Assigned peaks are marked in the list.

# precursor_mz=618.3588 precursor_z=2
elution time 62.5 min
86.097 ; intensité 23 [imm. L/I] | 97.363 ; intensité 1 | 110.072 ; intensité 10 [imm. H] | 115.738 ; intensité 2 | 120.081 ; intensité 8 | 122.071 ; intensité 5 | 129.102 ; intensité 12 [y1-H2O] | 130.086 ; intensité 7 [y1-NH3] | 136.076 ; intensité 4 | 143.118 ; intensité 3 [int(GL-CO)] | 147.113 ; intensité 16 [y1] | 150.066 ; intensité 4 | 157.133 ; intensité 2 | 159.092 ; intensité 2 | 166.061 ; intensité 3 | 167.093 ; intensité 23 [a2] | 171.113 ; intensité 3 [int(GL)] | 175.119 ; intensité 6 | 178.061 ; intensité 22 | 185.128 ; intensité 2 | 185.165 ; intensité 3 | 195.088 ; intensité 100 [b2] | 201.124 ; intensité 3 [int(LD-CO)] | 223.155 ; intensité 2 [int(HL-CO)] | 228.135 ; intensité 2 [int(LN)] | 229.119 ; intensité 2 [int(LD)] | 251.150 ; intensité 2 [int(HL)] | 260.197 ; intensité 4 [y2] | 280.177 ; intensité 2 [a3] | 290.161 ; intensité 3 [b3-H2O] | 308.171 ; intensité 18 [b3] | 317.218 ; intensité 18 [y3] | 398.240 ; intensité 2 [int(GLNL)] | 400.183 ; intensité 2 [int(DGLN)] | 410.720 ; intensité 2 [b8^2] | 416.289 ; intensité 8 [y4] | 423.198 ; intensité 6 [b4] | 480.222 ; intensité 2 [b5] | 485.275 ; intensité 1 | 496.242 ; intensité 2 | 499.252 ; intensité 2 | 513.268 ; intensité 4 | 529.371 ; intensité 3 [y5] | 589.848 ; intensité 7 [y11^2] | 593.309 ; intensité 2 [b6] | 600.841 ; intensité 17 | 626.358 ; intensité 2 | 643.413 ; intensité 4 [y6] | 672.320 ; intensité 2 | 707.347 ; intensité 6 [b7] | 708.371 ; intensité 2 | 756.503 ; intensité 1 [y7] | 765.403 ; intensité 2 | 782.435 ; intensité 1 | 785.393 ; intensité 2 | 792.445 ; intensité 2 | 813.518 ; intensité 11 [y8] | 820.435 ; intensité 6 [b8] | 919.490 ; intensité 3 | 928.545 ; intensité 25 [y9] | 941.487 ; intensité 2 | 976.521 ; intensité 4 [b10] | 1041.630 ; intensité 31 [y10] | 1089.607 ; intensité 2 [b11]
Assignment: GHLDGLNLVGLK (almost certain, 99%)
Molecular formula: C55H94N16O16
Backbone bonds with an ion: 11 of 11
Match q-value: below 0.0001
From protein: Acyl-[acyl-carrier-protein]--UDP-N-acetylglucosamine O-acyltransferase (lpxA, A1B8X9)
Protein's organism: Paracoccus denitrificans
Precursor neutral mass: 1234.703 Da

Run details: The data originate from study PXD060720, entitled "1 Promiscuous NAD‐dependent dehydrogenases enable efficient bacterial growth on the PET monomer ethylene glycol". Source species: Paracoccus denitrificans SD1. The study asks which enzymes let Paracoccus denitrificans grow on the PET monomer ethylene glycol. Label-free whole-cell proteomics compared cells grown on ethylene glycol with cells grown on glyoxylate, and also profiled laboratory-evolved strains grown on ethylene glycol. Experimental condition: material: cells. Proteins were proteolysed with trypsin. Fragmentation by HCD; spectra measured on Orbitrap Exploris 480.